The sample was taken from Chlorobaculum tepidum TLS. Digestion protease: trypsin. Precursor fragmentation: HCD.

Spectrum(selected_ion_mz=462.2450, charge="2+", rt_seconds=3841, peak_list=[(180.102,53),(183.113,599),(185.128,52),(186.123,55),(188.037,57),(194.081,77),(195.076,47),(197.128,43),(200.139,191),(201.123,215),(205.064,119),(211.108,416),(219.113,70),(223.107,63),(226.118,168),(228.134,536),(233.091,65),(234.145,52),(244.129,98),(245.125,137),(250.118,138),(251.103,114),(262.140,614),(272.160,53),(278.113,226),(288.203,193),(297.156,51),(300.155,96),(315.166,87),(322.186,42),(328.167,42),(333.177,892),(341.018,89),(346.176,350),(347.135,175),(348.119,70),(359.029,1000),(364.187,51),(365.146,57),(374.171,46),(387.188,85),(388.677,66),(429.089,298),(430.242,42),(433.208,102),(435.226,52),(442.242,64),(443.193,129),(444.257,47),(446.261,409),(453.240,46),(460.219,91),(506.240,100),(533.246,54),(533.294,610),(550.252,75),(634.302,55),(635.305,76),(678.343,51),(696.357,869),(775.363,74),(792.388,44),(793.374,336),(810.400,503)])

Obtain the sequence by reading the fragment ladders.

Since the precursor at m/z 462.2450 has charge 2+, its neutral mass is 922.475 Da.

Here is the y series, read from the C-terminus and starting from water plus a proton (19.018):
y2 262.140: +243.122 = tentatively D + K, or R + S, order unknown
y3 333.177: +71.037 = A
y4 446.261: +113.084 = L/I
y5 533.294: +87.033 = S
y6 696.357: +163.063 = Y
y7 810.400: +114.043 = N
What remains between the final y ion and the whole peptide (MH+)? 113.08 = L/I

What the steps support is LNYSLA(243.122 Da); they leave the rest open. Leu and Ile weigh the same, so both are written L.

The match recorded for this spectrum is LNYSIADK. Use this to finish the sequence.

243.122 Da is DK, whose residues add up to 243.122.
The peptide's calculated mass is 922.476 Da.

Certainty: 99%
Explained peaks:
m/z 183.11: internal SI-H2O
m/z 185.13: internal IA
m/z 200.14: a2+
m/z 201.12: internal SI
m/z 211.11: b2-NH3+
m/z 223.11: internal YS-CO
m/z 228.13: b2+
m/z 233.09: internal YS-H2O
m/z 244.13: y2-H2O+
m/z 250.12: internal NY-CO
m/z 251.10: internal YS
m/z 262.14: y2+
m/z 272.16: internal SIA
m/z 278.11: internal NY
m/z 300.16: internal IAD
m/z 315.17: y3-H2O+
m/z 333.18: y3+
m/z 346.18: internal YSI-H2O
m/z 347.14: internal NYS-H2O
m/z 364.19: internal YSI
m/z 365.15: internal NYS
m/z 374.17: b3-NH3+
m/z 387.19: internal SIAD
m/z 435.23: internal YSIA
m/z 446.26: y4+
m/z 453.24: parent-H2O++
m/z 460.22: b4-H2O+
m/z 533.29: y5+
m/z 678.34: y6-H2O+
m/z 696.36: y6+
m/z 792.39: y7-H2O+
m/z 793.37: y7-NH3+
m/z 810.40: y7+